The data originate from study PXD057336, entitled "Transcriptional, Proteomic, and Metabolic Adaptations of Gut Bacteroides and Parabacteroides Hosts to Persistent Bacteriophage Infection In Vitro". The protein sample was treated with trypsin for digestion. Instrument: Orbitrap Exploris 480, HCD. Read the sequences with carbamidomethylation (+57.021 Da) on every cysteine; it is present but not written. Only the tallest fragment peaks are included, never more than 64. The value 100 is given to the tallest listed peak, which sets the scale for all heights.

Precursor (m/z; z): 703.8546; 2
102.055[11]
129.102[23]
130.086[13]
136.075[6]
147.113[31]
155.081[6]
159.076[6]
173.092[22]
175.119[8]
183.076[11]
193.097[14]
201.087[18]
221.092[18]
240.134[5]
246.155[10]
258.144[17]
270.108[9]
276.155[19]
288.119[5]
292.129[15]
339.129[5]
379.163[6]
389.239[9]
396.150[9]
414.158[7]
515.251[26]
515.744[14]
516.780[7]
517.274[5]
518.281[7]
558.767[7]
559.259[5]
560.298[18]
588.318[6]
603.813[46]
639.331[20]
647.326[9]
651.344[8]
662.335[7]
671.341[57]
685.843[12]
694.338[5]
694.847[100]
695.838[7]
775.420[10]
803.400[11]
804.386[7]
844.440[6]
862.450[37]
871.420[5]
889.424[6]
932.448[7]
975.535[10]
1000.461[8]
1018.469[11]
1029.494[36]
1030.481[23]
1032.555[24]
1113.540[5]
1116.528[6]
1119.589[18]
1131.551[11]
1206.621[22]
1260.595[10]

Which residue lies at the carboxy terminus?
Lysine, symbol K.

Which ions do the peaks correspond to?
- 147.113: y1+ +K
- 276.155: y2+ +E
- 389.239: y3+ +I
- 518.281: y4+ +E
- 647.326: y5+ +E
- 775.420: y6+ +K
- 862.450: y7+ +S
- 975.535: y8+ +L
- 1032.555: y9+ +G
- 516.780: y9++
- 1119.589: y10+ +S
- 560.298: y10++
- 1206.621: y11+ +S
- 603.813: y11++
- 639.331: y12++ +A
- 201.087: b2+ +EA
- 288.119: b3+ +S
- 889.424: b9+
- 1018.469: b10+ +E
- 1131.551: b11+ +I
- 1260.595: b12+ +E
- 129.102: y1-H2O+
- 130.086: y1-NH3+
- 258.144: y2-H2O+
- 844.440: y7-H2O+
- 183.076: b2-H2O+
- 270.108: b3-H2O+
- 414.158: b5-H2O+
- 871.420: b9-H2O+
- 1000.461: b10-H2O+
- 1113.540: b11-H2O+
- 102.055: a1+
- 173.092: a2+
- 694.847: prec-H2O++
- 159.076: internal AS

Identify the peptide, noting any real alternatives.
1. EASSGLSKEEIEK (near certain, 99%)